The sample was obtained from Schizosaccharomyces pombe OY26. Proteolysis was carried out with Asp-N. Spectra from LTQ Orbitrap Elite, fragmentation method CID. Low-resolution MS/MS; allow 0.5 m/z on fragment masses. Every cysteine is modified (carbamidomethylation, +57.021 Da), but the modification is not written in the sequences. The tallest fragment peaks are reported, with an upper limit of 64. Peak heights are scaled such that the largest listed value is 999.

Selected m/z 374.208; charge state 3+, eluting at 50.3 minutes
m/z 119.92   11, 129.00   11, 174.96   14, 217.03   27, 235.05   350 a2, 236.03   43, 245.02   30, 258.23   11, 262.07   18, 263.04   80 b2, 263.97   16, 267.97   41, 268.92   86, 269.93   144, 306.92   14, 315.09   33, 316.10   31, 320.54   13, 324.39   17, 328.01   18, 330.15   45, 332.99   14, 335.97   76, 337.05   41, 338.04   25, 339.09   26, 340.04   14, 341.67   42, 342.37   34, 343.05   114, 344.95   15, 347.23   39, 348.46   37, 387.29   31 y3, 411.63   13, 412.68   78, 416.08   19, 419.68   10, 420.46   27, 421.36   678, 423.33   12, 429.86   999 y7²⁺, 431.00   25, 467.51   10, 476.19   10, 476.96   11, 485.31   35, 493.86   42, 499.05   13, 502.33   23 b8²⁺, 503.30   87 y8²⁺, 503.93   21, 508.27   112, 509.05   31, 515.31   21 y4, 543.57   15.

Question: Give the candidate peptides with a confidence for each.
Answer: DFQTNKRIV (prob. 99%)

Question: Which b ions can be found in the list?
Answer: b2 and b8.